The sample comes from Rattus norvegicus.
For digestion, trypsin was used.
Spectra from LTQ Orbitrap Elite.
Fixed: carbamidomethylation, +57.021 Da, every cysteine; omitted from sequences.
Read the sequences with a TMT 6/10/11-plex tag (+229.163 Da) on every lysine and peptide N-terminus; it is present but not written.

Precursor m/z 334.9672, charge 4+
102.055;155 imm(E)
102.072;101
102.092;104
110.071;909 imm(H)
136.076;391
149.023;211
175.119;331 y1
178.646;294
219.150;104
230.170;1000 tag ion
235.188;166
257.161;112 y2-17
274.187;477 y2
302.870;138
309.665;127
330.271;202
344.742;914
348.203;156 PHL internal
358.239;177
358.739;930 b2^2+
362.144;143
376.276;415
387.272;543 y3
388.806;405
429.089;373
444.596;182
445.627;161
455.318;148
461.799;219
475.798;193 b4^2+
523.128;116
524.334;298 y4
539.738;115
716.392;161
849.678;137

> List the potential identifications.
EKPHLVR 95%

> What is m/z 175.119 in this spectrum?
What appears at m/z 175.119 is y1, namely the last residue (R), charge 1+.